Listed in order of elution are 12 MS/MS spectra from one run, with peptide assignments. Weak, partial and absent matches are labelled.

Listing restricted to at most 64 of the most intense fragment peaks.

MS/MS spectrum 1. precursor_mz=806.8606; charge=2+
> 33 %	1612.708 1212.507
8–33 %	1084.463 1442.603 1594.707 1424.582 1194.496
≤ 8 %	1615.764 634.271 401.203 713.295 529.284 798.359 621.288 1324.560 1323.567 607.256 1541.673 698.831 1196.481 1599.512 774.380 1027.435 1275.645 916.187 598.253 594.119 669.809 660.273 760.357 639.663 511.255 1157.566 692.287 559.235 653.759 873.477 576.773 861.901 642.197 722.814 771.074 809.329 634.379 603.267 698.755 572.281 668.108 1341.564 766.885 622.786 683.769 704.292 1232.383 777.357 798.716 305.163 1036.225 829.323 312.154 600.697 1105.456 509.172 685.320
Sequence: no peptide assigned

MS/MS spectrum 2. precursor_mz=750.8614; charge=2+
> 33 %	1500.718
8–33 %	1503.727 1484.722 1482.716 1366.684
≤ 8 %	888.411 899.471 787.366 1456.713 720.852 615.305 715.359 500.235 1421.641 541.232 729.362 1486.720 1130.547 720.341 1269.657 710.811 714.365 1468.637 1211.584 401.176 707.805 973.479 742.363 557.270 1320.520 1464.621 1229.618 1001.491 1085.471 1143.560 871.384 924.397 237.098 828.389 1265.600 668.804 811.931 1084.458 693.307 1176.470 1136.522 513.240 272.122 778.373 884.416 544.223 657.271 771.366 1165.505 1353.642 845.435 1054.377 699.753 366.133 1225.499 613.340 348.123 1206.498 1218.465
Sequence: no peptide assigned

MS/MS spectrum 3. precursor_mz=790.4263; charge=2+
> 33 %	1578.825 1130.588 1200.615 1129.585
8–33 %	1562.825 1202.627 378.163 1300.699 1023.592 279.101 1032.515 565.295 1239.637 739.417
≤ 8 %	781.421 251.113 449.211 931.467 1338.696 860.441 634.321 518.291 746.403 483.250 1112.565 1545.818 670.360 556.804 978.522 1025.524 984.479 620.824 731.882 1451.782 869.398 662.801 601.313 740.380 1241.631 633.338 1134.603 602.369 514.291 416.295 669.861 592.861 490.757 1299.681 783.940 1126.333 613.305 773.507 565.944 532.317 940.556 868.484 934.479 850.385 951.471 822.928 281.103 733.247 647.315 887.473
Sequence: QLVSEGNIHADKIR (strong)
Theoretical neutral mass: 1578.8478 Da | Species: Homo sapiens | Residues whose order the peaks leave open: S4-I8, A10-D11, K12-R14
Fragment annotation: 416.295 (y3); 514.291 (y4-17); 602.369 (y5); 669.861 (y12^2+); 739.417 (y6); 781.421 (precursor-18^2+); 1032.515 (b10-17); 1134.603 (y10-18); 1239.637 (y11); 1338.696 (y12); 1451.782 (y13)
Probably mixed in: DYVAPTANLDQKDK/2 at m/z 789.39, with 378.163 (b3); 518.291 (y4); 746.403 (y6); 860.441 (y7); 1129.585 (y10); 1200.615 (y11); 1299.681 (y12)

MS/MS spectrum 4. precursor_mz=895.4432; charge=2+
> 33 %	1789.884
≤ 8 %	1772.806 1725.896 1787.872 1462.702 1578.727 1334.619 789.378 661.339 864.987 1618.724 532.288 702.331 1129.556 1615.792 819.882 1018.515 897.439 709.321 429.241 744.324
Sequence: LVDKSTELNEEPLM[Oxidation]R (strong)
Theoretical neutral mass: 1788.8928 Da | Species: Homo sapiens | Residues whose order the peaks leave open: L1-V2, S5-E10, P12-M14
Fragment annotation: 532.288 (y4); 661.339 (y5); 789.378 (y13^2+); 1129.556 (b10); 1334.619 (y11); 1462.702 (y12); 1615.792 (b14); 1789.884 (precursor)

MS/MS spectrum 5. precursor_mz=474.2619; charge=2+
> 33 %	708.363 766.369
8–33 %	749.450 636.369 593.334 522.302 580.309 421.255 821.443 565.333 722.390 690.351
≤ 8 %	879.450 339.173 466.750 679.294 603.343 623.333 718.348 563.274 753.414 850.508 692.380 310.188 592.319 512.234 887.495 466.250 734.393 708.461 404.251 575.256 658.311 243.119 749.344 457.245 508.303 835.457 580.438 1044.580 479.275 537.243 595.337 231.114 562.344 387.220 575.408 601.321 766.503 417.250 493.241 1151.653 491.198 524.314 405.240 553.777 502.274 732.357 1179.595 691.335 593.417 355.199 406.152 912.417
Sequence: unassigned

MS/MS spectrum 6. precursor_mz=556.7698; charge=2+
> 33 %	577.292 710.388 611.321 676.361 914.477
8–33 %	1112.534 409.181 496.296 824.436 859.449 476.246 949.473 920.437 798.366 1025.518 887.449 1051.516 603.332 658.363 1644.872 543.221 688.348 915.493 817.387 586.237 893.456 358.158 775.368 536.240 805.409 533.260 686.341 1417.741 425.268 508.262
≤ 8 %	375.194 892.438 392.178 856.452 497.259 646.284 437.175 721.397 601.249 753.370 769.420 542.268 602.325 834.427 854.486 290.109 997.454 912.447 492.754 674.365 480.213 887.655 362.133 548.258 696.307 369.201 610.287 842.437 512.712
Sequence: none found

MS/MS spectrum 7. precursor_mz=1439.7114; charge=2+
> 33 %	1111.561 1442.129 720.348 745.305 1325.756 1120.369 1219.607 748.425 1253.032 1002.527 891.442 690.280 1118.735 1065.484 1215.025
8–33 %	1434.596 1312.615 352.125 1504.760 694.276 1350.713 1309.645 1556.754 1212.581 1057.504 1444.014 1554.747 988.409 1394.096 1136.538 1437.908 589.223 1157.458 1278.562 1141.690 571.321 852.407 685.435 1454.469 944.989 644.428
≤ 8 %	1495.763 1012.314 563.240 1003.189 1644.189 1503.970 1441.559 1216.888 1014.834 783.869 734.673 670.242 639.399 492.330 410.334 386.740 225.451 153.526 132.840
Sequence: none found

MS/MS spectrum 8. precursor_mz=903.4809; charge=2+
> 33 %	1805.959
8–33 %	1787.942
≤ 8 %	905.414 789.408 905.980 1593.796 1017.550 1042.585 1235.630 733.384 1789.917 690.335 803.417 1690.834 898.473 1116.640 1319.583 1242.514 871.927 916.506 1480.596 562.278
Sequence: LEVINSFLTDASQGRR (weak)
Fragment annotation: 789.408 (y7); 803.417 (b7); 916.506 (b8); 1017.550 (b9); 1805.959 (precursor)

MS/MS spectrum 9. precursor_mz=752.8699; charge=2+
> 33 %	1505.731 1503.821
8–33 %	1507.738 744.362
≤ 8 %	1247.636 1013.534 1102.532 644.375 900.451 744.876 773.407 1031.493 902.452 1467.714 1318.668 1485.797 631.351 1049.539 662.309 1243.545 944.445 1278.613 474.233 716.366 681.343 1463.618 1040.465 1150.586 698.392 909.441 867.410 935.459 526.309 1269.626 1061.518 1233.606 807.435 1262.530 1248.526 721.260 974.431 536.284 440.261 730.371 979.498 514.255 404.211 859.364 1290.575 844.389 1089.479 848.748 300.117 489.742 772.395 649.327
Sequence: [Gln->pyro-Glu]-QKYAEEELEQVR (strong)
Theoretical neutral mass: 1503.7205 Da | Species: Homo sapiens | Residues whose order the peaks leave open: Q1-Y3, E9-R12
Fragment annotation: 474.233 (b4); 514.255 (y4-17); 644.375 (y5); 744.362 (precursor-17^2+); 773.407 (y6); 902.452 (y7); 974.431 (b8); 1031.493 (y8); 1102.532 (y9)

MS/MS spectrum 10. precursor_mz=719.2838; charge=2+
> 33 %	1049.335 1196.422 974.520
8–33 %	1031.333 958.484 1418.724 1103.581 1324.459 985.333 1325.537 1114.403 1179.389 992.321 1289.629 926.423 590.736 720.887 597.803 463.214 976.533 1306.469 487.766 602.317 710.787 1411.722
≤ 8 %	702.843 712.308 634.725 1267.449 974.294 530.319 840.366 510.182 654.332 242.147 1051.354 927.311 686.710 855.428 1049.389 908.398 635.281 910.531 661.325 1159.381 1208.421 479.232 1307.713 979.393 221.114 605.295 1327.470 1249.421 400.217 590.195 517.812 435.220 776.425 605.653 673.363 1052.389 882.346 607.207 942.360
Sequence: no peptide assigned

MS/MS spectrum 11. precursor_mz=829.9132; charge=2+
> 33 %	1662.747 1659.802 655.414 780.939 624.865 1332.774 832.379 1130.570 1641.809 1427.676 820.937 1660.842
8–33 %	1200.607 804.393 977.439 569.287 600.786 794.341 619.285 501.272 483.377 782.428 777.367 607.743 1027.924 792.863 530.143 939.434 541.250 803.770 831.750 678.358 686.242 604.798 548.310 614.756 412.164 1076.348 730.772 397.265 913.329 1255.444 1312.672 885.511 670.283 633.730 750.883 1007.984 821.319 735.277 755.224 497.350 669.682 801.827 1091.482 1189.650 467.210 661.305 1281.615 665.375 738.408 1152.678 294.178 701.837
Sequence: unassigned

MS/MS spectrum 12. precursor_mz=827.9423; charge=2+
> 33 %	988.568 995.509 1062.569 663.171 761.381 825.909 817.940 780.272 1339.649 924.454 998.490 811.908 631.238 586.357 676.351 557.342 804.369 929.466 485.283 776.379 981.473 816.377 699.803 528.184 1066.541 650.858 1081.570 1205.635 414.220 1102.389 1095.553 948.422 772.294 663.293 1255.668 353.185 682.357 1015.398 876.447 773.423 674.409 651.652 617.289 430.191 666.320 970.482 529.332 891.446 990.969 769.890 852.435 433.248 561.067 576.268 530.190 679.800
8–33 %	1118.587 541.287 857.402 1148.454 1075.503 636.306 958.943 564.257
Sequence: QEVNVPAGETSVRLR (weak)
Fragment annotation: 924.454 (b9); 988.568 (y9)

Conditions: The biological material was derived from Homo sapiens. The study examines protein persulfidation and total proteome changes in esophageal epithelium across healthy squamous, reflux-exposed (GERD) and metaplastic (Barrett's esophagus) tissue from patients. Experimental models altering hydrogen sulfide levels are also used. Conditions of this sample: material: esophageal biopsy. Protein cleavage by trypsin. Note that the instrument was timsTOF Pro 2.